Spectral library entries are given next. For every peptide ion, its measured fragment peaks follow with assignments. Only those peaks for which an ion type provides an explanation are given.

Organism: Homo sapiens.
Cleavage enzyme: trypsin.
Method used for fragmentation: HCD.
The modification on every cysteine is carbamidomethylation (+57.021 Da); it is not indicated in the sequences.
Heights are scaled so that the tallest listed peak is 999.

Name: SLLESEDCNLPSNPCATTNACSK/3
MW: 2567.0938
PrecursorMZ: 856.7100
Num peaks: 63
129.103 75 y1-H2O+
130.086 43 y1-NH3+
133.043 87 immonium C(cam)
147.113 66 y1+
157.097 41 internal-PS-CO
167.081 111 internal-PS-H2O
173.128 418 a2+
185.092 90 internal-PS
201.123 583 b2+
215.139 63 internal-LE-CO
217.082 39 internal-ES
230.096 125 internal-PC-CO
234.145 121 y2+
243.134 191 internal-LE
258.089 197 internal-PC
275.081 84 internal-CN
276.063 46 internal-DC
281.124 304 y5-H2O++
299.135 400 internal-PSN
314.207 238 b3+
329.126 87 internal-PCA
330.166 66 internal-LES
388.166 41 internal-CNL
390.107 69 internal-DCN
394.174 196 y3+
415.254 44 a4+
425.238 39 b4-H2O+
430.173 40 internal-PCAT
443.249 168 b4+
465.211 163 y4+
503.191 76 internal-DCNL
506.711 38 y9++
512.270 61 b5-H2O+
546.234 53 y10-H2O++
555.239 999 y10++
579.255 150 y5+
603.252 43 y11-H2O++
612.257 61 y11++
659.322 37 b6+
680.302 257 y6+
695.301 57 y13-H2O++
695.788 95 y13-NH3++
704.302 480 y13++
760.845 75 y14++
774.355 52 b7+
781.350 363 y7+
834.374 48 y8-H2O+
916.368 48 b8-H2O+
934.381 41 b8+
1012.412 241 y9+
1030.410 53 b9-H2O+
1031.399 66 b9-NH3+
1048.424 109 b9+
1091.458 47 y10-H2O+
1092.449 66 y10-NH3+
1109.470 836 y10+
1143.489 84 b10-H2O+
1144.491 100 b10-NH3+
1161.507 312 b10+
1223.512 71 y11+
1310.549 61 y12+
1390.561 67 y13-NH3+
1407.599 196 y13+
Confidence: high, 90%

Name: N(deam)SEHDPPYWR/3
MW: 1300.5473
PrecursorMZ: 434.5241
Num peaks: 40
102.055 500 immonium E
110.072 574 immonium H
112.087 44 immonium R-NH3
136.076 414 immonium Y
158.093 180 y1-NH3+
159.092 178 immonium W
175.072 134 a2+
175.119 866 y1+
189.087 69 internal-SE-CO
203.066 103 b2+
213.087 79 internal-DP
217.082 105 internal-SE
235.087 72 b4++
249.100 157 internal-EH-H2O
253.094 360 internal-HD
267.110 38 internal-EH
283.594 72 b5-H2O++
292.601 213 b5++
311.163 159 y4++
332.123 104 b6-H2O++
341.127 81 b6++
344.173 145 y2-NH3+
354.141 84 internal-SEH
359.688 313 y5++
361.199 599 y2+
364.125 195 internal-EHD-H2O
382.137 153 internal-EHD
396.178 41 y9+++
451.160 42 b4-H2O+
469.169 337 b4+
485.728 89 y7++
524.263 999 y3+
566.182 309 b5-H2O+
584.196 444 b5+
593.770 166 y9++
604.286 81 y4-NH3+
621.315 893 y4+
663.238 45 b6-H2O+
681.250 329 b6+
718.369 728 y5+
Confidence: very high, 99%

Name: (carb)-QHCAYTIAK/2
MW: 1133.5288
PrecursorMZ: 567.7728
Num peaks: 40
101.072 143 immonium Q
110.072 944 immonium H
129.103 999 y1-H2O+
130.087 578 y1-NH3+
133.044 86 immonium C(cam)
136.076 329 immonium Y
144.077 183 a1+
147.113 860 y1+
172.072 125 b1+
187.145 76 internal-TI-CO
200.139 160 y2-H2O+
201.124 89 y2-NH3+
215.140 43 internal-TI
218.151 808 y2+
232.075 79 internal-CA
265.119 65 internal-YT
292.103 122 b2-NH3+
298.097 138 internal-HC
318.148 56 internal-AYT-H2O
331.235 142 y3+
336.157 65 internal-AYT
369.134 60 internal-HCA
394.146 59 b6-NH3++
395.140 101 internal-CAY
432.284 121 y4+
452.136 164 b3-NH3+
469.162 155 b3+
482.241 319 y8++
496.186 96 internal-CAYT
523.171 209 b4-NH3+
532.200 58 internal-HCAY
540.201 194 b4+
559.263 84 parent-NH3++
595.350 97 y5+
666.385 176 y6+
686.237 132 b5-NH3+
703.264 132 b5+
786.297 257 b6-H2O+
804.312 85 b6+
826.413 370 y7+
Confidence: very high, 99%

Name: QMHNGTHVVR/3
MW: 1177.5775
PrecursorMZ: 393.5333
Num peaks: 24
110.072 87 immonium H
175.119 31 y1+
232.112 13 a2+
242.097 18 b2-H2O+
252.110 17 internal-HN
255.661 101 y4++
274.188 64 y2+
275.613 19 b5-H2O++
307.168 94 y8+++
334.696 39 y6++
373.257 136 y3+
379.155 14 b3-H2O+
380.138 26 b3-NH3+
383.203 27 y7-NH3++
387.530 626 parent-H2O+++
387.860 999 parent-NH3+++
391.718 71 y7++
395.160 27 b7-NH3++
451.737 20 y8-NH3++
460.247 148 y8++
510.317 61 y4+
525.769 24 y9++
668.387 22 y6+
782.428 24 y7+
Confidence: very high, 99%

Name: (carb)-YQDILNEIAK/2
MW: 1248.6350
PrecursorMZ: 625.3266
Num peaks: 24
101.072 279 immonium Q
102.055 88 immonium E
129.102 352 y1-H2O+
130.087 172 y1-NH3+
136.076 999 immonium Y
147.113 315 y1+
179.082 480 a1+
200.139 50 y2-H2O+
201.123 98 y2-NH3+
207.077 166 b1+
218.150 190 y2+
318.108 87 b2-NH3+
331.235 152 y3+
335.134 47 b2+
357.176 268 internal-QDI
450.165 158 b3+
460.277 90 y4+
470.265 154 internal-QDIL
513.288 127 y9-H2O++
574.319 228 y5+
687.406 391 y6+
800.486 149 y7+
915.513 378 y8+
1026.557 88 y9-NH3+
Confidence: very high, 99%